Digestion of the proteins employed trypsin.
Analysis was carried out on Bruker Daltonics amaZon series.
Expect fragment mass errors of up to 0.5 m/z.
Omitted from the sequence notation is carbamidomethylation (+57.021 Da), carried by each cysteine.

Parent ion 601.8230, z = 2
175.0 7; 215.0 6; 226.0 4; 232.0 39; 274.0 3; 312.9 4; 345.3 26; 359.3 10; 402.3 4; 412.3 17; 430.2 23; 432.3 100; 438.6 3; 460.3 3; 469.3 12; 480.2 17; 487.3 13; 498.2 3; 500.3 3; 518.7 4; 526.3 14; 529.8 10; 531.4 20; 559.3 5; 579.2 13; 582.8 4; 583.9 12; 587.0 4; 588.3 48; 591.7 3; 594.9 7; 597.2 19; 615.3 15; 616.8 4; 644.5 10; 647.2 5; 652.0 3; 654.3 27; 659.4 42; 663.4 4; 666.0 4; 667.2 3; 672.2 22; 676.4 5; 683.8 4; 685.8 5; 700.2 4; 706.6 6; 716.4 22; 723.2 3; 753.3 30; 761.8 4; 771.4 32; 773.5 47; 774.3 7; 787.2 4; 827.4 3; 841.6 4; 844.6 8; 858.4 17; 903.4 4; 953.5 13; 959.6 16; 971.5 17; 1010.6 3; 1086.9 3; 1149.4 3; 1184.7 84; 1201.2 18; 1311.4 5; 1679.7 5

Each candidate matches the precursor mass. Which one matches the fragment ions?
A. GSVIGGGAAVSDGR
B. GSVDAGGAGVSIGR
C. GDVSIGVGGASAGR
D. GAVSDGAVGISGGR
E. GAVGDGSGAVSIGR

B: GSVDAGGAGVSIGR.

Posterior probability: 0.99
Peak annotations:
  175.0 y_1
  232.0 y_2
  345.3 y_3
  359.3 b_4
  402.3 a_5
  412.3 b_5-H2O
  430.2 b_5
  432.3 y_4
  469.3 b_6-H2O
  480.2 y_11²⁺
  487.3 b_6
  526.3 b_7-H2O
  529.8 y_12²⁺
  531.4 y_5
  588.3 y_6
  597.2 b_8-H2O
  615.3 b_8
  654.3 b_9-H2O
  659.4 y_7
  672.2 b_9
  716.4 y_8
  753.3 b_10-H2O
  771.4 b_10
  773.5 y_9
  827.4 y_10-NH3
  844.6 y_10
  858.4 b_11
  953.5 b_12-H2O
  959.6 y_11
  971.5 b_12
  1010.6 b_13-H2O